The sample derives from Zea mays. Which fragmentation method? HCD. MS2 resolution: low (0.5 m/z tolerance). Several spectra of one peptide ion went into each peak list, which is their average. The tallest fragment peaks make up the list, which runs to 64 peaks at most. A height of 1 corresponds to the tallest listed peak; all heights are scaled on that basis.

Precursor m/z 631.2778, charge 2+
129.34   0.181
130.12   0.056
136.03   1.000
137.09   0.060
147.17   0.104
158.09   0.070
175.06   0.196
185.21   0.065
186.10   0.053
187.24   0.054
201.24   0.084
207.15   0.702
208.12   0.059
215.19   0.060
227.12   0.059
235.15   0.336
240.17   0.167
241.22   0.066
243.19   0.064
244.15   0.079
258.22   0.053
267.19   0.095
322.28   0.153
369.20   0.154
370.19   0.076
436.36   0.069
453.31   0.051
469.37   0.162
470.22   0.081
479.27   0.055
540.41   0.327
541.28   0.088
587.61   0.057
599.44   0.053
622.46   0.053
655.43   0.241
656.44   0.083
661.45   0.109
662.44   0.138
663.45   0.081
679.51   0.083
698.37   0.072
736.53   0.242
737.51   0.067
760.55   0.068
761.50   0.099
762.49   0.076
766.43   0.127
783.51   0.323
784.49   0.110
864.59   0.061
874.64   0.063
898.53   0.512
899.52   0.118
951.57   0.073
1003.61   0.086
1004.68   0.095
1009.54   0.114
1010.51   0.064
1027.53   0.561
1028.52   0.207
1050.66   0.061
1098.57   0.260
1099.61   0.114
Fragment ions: 175.06: y1 +R, 322.28: y2 +F, 469.37: y3 +F, 540.41: y4 +A, 655.43: y5 +D, 783.51: y6 +Q, 898.53: y7 +D, 1027.53: y8 +E, 1098.57: y9 +A, 235.15: b2 +YA, 479.27: b4 +ED, 158.09: y1-NH3, 766.43: y6-NH3, 1009.54: y8-H2O, 207.15: a2, 622.46: parent-H2O++, 541.28: y4 isotope, 656.44: y5 isotope, 784.49: y6 isotope, 899.52: y7 isotope, 1028.52: y8 isotope, 1099.61: y9 isotope
Proposed sequence: YAEDQDAFFR
ID confidence: high, 99%
PTMs: none; Calculated mass: 1260.5411 Da; Intensity explained: 53%; Bond coverage: 9 of 9